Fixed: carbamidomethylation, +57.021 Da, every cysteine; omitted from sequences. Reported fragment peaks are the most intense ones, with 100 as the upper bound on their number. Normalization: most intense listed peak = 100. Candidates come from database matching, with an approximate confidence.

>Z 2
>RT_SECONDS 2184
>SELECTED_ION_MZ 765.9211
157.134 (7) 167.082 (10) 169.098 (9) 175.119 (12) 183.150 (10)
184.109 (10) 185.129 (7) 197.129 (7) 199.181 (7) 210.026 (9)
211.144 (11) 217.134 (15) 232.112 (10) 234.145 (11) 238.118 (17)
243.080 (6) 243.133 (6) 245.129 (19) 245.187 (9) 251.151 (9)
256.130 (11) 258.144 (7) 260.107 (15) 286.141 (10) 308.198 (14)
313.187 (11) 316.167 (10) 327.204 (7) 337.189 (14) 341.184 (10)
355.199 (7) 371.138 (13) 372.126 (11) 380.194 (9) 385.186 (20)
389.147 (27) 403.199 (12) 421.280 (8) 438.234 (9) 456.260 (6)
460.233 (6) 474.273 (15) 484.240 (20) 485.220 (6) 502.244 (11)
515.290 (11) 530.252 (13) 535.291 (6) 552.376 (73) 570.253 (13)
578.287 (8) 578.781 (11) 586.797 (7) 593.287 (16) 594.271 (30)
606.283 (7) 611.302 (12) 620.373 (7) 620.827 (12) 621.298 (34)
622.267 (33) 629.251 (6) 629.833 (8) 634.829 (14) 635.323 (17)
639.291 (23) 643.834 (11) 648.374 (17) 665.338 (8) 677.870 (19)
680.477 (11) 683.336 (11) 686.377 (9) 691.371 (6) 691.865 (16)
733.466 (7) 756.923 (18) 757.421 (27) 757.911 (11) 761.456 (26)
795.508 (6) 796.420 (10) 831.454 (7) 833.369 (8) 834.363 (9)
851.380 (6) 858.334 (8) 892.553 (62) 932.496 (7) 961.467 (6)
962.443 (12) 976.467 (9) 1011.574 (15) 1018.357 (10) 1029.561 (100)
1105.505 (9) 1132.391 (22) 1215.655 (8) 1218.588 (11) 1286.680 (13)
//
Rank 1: QMELHPDKPPILL (prob. 99%)
Theoretical neutral mass: 1529.8276 Da
Error: +0.0 ppm
Cleavages seen: 7 of 12
From protein: Unconventional myosin-VI (MYO6, Q9UM54)
Location: 1214-1226
Neutral mass: 1529.828 Da
Labelled peaks:
* 245.187 = y2 +LL
* 552.376 = y5 +PPI
* 680.477 = y6 +K
* 795.508 = y7 +D
* 892.553 = y8 +P
* 260.107 = b2 +QM
* 389.147 = b3 +E
* 639.291 = b5 +LH
* 851.380 = b7 +PD
* 1286.680 = b11
* 643.834 = b11(2+)
* 243.080 = b2-17
* 371.138 = b3-18
* 372.126 = b3-17
* 622.267 = b5-17
* 833.369 = b7-18
* 961.467 = b8-18
* 962.443 = b8-17
* 530.252 = b9-17(2+)
* 578.287 = b10-18(2+)
* 578.781 = b10-17(2+)
* 634.829 = b11-18(2+)
* 635.323 = b11-17(2+)
* 691.371 = b12-18(2+)
* 691.865 = b12-17(2+)
* 232.112 = a2
* 611.302 = a5
* 756.923 = precursor-18(2+)
* 757.421 = precursor-17(2+)
* 308.198 = internal PPI
* 341.184 = internal PDK
* 380.194 = internal ELH
* 421.280 = internal PPIL
* 438.234 = internal PDKP
* 535.291 = internal PDKPP
* 648.374 = internal PDKPPI

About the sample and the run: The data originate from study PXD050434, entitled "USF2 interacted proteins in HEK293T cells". The sample is from Homo sapiens. Sample details: strain: HEK293T; material: cells; genotype: overexpression of GFP-USF2; treatment: GFP-Trap pull-down (bait GFP-USF2); extract: GFP-Trap eluate. Digestion: trypsin. Spectra were acquired by HCD fragmentation; the instrument was Orbitrap Exploris 240.